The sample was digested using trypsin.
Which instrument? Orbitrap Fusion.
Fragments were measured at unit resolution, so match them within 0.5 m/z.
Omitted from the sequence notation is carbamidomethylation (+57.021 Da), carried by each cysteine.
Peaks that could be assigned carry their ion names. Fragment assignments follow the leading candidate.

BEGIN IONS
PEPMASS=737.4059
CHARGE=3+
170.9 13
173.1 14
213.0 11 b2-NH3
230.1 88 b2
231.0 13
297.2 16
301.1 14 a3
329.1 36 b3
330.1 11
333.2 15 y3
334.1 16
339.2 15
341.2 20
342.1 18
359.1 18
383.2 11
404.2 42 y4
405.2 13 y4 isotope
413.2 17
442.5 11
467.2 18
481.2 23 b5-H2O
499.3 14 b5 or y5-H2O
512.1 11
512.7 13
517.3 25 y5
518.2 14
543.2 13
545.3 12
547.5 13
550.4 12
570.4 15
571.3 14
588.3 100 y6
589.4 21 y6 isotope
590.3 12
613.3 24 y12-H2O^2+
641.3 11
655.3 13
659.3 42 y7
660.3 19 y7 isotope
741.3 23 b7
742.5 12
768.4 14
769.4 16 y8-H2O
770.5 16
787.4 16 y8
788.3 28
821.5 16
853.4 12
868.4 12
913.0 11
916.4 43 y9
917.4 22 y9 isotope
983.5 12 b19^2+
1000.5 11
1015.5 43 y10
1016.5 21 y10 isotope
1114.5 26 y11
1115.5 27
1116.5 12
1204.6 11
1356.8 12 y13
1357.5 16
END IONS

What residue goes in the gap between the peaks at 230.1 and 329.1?
The gap is 99.0, which matches valine (V), residue mass 99.1.

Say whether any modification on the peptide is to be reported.
No, none.

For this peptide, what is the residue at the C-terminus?
Residue: arginine (R).

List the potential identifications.
DNVIGLEIIEVVEQAAIASAR
How sure: 0.99

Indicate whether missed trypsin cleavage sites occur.
Missed cleavages: none.

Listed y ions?
y3, y4, y5, y6, y7, y8, y9, y10, y11 and y13.